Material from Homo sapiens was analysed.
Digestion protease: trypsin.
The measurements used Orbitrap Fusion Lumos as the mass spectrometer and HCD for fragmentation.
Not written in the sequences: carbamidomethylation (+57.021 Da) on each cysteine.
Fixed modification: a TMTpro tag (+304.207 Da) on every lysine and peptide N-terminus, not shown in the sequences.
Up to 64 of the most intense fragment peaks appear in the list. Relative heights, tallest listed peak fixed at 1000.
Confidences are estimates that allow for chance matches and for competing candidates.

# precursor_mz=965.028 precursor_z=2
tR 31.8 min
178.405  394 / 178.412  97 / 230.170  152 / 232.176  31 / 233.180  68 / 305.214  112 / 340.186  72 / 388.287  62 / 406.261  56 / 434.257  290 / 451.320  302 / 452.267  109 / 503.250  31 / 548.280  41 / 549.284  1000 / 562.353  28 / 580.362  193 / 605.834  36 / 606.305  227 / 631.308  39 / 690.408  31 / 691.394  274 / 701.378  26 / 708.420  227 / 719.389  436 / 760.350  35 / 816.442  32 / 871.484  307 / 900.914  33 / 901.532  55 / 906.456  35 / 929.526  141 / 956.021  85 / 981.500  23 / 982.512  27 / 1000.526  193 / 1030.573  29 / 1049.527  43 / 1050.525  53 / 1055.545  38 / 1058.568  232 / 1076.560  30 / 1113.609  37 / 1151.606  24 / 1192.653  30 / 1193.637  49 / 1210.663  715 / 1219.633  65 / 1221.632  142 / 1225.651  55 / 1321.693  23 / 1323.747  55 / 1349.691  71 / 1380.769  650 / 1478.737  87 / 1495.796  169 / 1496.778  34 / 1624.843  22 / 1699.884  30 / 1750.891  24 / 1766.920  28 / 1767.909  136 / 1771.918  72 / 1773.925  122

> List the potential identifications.
EN(+0.98)GLPLEYQEK, probability 99%

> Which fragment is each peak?
549.284: b2+, 1210.663: y7+, 1380.769: y9+, 719.389: b4+, 871.484: y4+, 451.320: y1+, 434.257: b1+, 691.394: y3-NH3+, 1058.568: b7+, 606.305: b3+, 708.420: y3+, 1000.526: y5+, 580.362: y2+, 1495.796: y10+, 1221.632: b8+, 929.526: b6+, 305.214: tag ion, 1478.737: b10+, 956.021: precursor-H2O++, 340.186: PLE internal, 1349.691: b9+, 406.261: a1+, 901.532: a6+, 1323.747: y8+, 1193.637: y7-NH3+, 631.308: PLEYQ internal, 1113.609: y6+, 605.834: y7++, 760.350: PLEYQE internal, 816.442: b5+, 503.250: PLEY internal, 690.408: y3-H2O+, 1192.653: y7-H2O+, 1030.573: a7+, 562.353: y2-H2O+, 982.512: y5-H2O+, 701.378: b4-H2O+, 1321.693: a9+

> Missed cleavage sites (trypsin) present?
No missed sites.